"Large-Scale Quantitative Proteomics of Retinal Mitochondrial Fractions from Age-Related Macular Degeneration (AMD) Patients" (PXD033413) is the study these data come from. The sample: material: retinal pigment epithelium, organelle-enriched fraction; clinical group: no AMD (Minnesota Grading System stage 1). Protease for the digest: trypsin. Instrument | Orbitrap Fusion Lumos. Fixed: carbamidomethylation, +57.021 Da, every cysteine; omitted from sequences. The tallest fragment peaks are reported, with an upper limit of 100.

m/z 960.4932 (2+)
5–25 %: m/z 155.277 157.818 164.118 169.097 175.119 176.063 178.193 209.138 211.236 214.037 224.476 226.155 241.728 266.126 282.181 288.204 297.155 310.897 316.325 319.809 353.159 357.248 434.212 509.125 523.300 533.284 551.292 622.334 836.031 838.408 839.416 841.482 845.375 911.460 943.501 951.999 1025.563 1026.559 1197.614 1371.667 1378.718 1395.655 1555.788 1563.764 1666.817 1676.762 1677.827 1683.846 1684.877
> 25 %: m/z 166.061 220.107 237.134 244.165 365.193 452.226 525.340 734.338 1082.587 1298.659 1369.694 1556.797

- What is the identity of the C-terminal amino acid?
  K, that is, lysine.

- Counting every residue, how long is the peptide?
  The peptide has 19 residues.

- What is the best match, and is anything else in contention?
  VHQSVATDGPSSTQPALPK (99%)

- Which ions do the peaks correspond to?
  int(PA) 169.097, a2 209.138, y2-H2O 226.155, b2 237.134, y2 244.165, int(HQ) 266.126, int(PAL) 282.181, int(QPA) 297.155, int(HQS) 353.159, y3 357.248, b3 365.193, b4-H2O 434.212, b4 452.226, a5 523.300, y5 525.340, b5-H2O 533.284, b5 551.292, b6 622.334, b8 838.408, y8 841.482, prec-NH3++ 951.999, y10 1025.563, y10 isotope 1026.559, y11 1082.587, y12 1197.614, y13 1298.659, y14 1369.694, b14 1395.655, y16 1555.788, y16 isotope 1556.797, b16 1563.764, y17-NH3 1666.817, y17 1683.846

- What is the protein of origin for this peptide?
  NADH dehydrogenase [ubiquinone] iron-sulfur protein 7, mitochondrial (NDUFS7, O75251), residues 30 to 48.